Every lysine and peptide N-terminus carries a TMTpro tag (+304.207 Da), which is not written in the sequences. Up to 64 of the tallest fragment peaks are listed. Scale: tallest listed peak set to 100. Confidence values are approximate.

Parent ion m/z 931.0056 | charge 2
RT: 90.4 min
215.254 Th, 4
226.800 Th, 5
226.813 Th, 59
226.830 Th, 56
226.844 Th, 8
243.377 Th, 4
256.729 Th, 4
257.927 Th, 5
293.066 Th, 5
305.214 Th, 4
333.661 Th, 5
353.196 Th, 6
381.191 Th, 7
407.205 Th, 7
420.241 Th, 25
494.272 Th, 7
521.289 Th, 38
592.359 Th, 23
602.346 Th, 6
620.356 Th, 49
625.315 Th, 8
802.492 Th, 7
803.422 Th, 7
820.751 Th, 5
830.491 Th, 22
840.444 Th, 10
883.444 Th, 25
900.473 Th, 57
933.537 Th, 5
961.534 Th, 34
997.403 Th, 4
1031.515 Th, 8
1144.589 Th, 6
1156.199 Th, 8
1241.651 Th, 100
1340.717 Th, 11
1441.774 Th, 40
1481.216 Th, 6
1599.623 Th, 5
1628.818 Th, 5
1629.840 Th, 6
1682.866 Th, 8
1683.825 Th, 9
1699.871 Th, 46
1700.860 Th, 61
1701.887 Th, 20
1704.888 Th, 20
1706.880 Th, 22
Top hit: DTVPLMPPWLMTR (99%)
Modifications: only the fixed ones
Molecular formula: C79[13C]7H138N18[15N]2O21S2
Error: +0.2 ppm
Matched intensity: 55%
Protein: HTTM domain-containing protein (Bd2874, Q6MJA7)
Protein positions: 315-327
Protein's organism: Bdellovibrio bacteriovorus
Measured neutral mass: 1859.997 Da
Residues the ladder does not order: P8-L10, M11-R13
Peak assignments:
305.214 tag ion
381.191 int PPW
407.205 y3
420.241 b1
494.272 int PPWL
521.289 b2
592.359 a3
602.346 b3-H2O
620.356 b3
625.315 int PPWLM
802.492 a5
803.422 y6
830.491 b5
883.444 y7-NH3
900.473 y7
933.537 a6
961.534 b6
1031.515 y8
1144.589 y9
1241.651 y10
1340.717 y11
1441.774 y12

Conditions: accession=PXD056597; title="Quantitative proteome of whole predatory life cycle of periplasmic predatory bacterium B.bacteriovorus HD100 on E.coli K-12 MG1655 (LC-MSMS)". Source organism: Bdellovibrio bacteriovorus HD100. Sample conditions: strain: HD100 and K-12 MG1655; material: cell pellet; genotype: wild type; medium: Ca/HEPES buffer. Digestion protease: trypsin. The data come from Orbitrap Fusion Lumos.